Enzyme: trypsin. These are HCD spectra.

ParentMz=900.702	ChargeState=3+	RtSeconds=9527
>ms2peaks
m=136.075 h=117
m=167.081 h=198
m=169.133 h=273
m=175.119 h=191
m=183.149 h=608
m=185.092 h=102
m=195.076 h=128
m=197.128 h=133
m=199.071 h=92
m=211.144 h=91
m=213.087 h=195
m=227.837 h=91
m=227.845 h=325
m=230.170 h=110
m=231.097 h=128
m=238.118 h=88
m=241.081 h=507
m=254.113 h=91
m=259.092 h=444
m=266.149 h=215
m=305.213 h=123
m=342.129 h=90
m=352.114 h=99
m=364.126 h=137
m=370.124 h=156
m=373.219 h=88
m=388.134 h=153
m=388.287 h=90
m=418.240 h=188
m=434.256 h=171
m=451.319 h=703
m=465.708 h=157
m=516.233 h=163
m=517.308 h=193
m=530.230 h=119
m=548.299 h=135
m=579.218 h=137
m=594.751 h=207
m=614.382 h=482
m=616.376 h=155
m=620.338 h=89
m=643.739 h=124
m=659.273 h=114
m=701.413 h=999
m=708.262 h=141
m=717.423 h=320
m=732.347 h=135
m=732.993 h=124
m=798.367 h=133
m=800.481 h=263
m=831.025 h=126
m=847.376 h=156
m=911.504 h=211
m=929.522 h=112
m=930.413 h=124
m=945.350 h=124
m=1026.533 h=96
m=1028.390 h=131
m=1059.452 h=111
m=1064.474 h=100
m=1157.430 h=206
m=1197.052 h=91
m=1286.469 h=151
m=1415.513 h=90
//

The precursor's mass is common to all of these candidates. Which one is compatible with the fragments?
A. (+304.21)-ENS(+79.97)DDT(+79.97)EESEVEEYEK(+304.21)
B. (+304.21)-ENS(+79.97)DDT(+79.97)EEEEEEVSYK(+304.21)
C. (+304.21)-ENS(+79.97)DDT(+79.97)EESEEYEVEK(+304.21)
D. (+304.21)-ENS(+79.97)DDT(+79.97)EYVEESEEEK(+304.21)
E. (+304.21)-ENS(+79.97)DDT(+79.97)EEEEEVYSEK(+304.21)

Result: B, (+304.21)-ENS(+79.97)DDT(+79.97)EEEEEEVSYK(+304.21). Count of matched b and y ions: 4 for A, 8 for B, 4 for C, 4 for D and 5 for E.

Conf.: firm
Labelled peaks: 136.075 [imm Y], 305.213 [intact tag], 370.124 [internal EEE-H2O], 388.134 [internal EEE], 434.256 [b1], 451.319 [y1], 548.299 [b2], 614.382 [y2], 701.413 [y3], 732.347 [b4-H3PO4], 800.481 [y4], 847.376 [b5-H3PO4], 929.522 [y5], 945.350 [b5], 1028.390 [b6-H3PO4], 1157.430 [b7-H3PO4], 1286.469 [b8-H3PO4], 1415.513 [b9-H3PO4]